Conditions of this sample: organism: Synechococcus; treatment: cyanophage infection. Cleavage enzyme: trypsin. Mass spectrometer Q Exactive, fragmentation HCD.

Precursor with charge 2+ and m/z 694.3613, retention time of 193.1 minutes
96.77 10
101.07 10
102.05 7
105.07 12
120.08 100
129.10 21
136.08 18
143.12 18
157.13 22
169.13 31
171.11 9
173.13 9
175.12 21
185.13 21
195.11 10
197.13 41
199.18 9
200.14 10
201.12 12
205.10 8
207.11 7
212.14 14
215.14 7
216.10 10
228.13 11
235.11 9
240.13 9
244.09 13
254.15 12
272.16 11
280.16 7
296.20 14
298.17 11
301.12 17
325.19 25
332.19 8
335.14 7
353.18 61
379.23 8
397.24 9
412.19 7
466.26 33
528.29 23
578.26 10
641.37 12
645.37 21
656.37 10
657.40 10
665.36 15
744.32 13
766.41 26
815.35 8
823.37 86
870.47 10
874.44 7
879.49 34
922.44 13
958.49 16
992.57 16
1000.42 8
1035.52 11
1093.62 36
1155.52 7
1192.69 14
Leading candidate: [-17.0265]-QAAVLVPYVEC[+57.0215]R
Certainty: 85%
Chemical formula: C62H98N16O18S
Mass error: +8.3 ppm
Intensity explained: 27%
Ions assigned:
- Imm-Q, 101.07
- Imm-E, 102.05
- Imm-Y, 136.08
- y1, 175.12
- a4, 325.19
- y2, 335.14
- b4, 353.18
- y6++, 412.19
- b5, 466.26
- y6, 823.37
- y7, 922.44
- y8, 1035.52